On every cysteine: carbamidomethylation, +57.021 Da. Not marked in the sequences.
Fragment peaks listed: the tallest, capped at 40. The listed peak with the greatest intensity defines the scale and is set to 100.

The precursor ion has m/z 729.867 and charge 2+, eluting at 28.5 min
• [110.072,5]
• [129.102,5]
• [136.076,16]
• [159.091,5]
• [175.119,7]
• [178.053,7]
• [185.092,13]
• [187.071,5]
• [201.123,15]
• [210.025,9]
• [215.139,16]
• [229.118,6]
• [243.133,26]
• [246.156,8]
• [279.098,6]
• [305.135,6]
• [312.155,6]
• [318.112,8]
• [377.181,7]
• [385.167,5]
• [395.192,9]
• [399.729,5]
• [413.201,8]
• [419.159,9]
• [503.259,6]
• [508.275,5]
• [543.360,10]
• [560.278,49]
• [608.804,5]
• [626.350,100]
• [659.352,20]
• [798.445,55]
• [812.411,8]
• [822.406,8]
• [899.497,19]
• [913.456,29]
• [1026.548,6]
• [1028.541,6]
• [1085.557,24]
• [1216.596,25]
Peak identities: 175.119 [y1 +R]; 798.445 [y7]; 399.729 [y7(2+)]; 899.497 [y8 +T]; 1028.541 [y9 +E]; 1085.557 [y10 +G]; 1216.596 [y11 +M]; 608.804 [y11(2+)]; 243.133 [b2 +IE]; 215.139 [a2]; 318.112 [internal EMG]; 419.159 [internal MGET]
Sequence: IEMGETPEQAVVR
Posterior probability: 99%
Alternative assignments: none in contention
Mods: none | Explained intensity: 35% | Bond coverage: 6 of 12 | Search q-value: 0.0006 | Order taken from the database: I1-E2, P7-V12

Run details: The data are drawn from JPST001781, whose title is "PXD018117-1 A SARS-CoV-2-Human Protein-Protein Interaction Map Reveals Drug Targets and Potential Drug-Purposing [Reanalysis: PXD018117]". Tagged SARS-CoV-2 proteins expressed in human cells, affinity purified with interacting host proteins, digested and analysed by LC-MS/MS on a Q Exactive Plus; results processed with MaxQuant. Digestion: trypsin. Note that the instrument was Q Exactive Plus.